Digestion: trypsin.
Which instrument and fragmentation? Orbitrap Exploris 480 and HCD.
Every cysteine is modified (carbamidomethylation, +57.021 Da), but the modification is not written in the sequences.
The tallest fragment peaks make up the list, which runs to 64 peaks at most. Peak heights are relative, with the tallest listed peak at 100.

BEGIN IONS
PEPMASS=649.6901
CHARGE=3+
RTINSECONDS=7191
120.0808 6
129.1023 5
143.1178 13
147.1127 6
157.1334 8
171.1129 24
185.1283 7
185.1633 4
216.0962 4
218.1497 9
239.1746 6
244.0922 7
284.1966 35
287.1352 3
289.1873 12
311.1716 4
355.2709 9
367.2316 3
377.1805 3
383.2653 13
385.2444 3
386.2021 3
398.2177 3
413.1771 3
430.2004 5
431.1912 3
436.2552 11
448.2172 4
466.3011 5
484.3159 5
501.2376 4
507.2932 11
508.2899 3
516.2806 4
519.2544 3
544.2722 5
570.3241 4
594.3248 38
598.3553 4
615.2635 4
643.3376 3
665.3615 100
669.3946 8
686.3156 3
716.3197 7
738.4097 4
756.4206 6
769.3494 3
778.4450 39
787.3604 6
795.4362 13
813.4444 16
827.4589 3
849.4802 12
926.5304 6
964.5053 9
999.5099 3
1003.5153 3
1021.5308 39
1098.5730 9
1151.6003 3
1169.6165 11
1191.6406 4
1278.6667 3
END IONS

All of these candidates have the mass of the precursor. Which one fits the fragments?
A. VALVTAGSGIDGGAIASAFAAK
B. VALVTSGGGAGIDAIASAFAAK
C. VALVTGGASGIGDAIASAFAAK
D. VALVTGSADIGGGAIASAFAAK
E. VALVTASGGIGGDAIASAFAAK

Candidate C, VALVTGGASGIGDAIASAFAAK.

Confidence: 99%
Annotation: 147.1127 = y1 +K | 218.1497 = y2 +A | 289.1873 = y3 +A | 436.2552 = y4 +F | 507.2932 = y5 +A | 594.3248 = y6 +S | 665.3615 = y7 +A | 778.4450 = y8 +I | 849.4802 = y9 +A | 964.5053 = y10 +D | 1021.5308 = y11 +G | 1191.6406 = y13 +GI | 1278.6667 = y14 +S | 171.1129 = b2 +VA | 284.1966 = b3 +L | 383.2653 = b4 +V | 484.3159 = b5 +T | 598.3553 = b7 +GG | 669.3946 = b8 +A | 756.4206 = b9 +S | 813.4444 = b10 +G | 926.5304 = b11 +I | 1098.5730 = b13 +GD | 1169.6165 = b14 +A | 129.1023 = y1-H2O | 1003.5153 = y11-H2O | 466.3011 = b5-H2O | 738.4097 = b9-H2O | 795.4362 = b10-H2O | 1151.6003 = b14-H2O | 143.1178 = a2 | 355.2709 = a4 | 157.1334 = internal AL-CO | 185.1283 = internal AL | 216.0962 = internal TGG | 244.0922 = internal GDA | 287.1352 = internal TGGA | 377.1805 = internal ASAF | 385.2444 = internal ALVT | 120.0808 = imm F